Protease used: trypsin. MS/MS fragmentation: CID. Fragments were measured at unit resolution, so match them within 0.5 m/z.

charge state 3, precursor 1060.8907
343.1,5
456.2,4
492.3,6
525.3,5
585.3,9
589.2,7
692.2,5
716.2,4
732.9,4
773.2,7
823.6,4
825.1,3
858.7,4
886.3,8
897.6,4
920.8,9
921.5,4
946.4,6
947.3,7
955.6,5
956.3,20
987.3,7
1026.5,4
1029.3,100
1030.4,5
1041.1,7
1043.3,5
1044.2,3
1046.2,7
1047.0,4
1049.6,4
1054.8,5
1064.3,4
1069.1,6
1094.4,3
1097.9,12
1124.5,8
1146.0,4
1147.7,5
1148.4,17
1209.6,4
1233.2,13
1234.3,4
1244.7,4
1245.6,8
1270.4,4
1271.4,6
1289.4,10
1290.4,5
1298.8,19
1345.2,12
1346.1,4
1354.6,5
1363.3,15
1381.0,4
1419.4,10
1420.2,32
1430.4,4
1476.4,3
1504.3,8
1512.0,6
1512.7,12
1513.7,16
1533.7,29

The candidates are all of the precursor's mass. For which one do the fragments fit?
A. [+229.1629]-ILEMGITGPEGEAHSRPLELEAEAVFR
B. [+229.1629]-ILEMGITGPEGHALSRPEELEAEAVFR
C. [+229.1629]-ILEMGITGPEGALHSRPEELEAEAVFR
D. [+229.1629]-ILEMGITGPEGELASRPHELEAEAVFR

It is B, [+229.1629]-ILEMGITGPEGHALSRPEELEAEAVFR. Tally of matched b and y ions: 25 for A, 30 for B, 28 for C and 24 for D.

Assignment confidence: very strong
Peak annotations: 492.3 -> y4; 692.2 -> y6; 1289.4 -> y11; 956.3 -> y17++; 1069.1 -> y19++; 1097.9 -> y20++; 1148.4 -> y21++; 1233.2 -> y23++; 1298.8 -> y24++; 1363.3 -> y25++; 1420.2 -> y26++; 343.1 -> b1; 456.2 -> b2; 585.3 -> b3; 716.2 -> b4; 773.2 -> b5; 886.3 -> b6; 987.3 -> b7; 1270.4 -> b10; 732.9 -> b12++; 946.4 -> b16++; 1245.6 -> b21++; 1345.2 -> b23++; 920.8 -> b24+++; 1026.5 -> b8-H2O; 1290.4 -> y11 isotope